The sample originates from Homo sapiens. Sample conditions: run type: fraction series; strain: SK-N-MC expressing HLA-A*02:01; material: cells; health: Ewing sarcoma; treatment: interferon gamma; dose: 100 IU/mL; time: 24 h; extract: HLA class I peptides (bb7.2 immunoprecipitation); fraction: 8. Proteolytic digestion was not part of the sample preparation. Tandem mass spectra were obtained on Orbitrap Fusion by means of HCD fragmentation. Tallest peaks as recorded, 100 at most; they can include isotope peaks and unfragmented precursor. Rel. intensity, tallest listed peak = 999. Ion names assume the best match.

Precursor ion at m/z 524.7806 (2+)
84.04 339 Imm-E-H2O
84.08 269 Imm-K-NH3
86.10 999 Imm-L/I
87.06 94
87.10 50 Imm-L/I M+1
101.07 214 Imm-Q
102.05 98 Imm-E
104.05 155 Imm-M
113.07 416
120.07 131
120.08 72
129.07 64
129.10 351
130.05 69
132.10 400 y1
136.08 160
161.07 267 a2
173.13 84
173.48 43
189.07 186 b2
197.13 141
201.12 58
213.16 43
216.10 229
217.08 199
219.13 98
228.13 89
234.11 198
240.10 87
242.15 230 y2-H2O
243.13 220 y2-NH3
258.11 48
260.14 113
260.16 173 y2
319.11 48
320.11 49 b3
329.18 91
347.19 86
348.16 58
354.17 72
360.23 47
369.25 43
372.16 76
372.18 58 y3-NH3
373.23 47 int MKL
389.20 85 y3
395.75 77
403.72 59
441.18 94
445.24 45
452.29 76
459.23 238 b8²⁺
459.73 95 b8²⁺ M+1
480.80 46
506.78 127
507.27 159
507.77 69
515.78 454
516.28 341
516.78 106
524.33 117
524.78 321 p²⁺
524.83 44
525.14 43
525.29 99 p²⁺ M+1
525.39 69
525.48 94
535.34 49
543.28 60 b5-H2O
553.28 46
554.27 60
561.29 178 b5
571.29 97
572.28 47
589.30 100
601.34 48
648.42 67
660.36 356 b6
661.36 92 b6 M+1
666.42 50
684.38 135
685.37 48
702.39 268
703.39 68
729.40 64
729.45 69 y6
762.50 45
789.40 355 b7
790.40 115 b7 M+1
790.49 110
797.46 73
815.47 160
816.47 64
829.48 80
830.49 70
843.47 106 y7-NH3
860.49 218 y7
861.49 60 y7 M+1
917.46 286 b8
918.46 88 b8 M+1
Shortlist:
- GMMKLVEQL (99%)
Calculated monoisotopic mass: 1047.5457 Da
Explained intensity: 48%
Bond coverage: 6 of 8
Protein match: Luc7-like protein 3 (LUC7L3, O95232)
Protein positions: 157-165
Species: Homo sapiens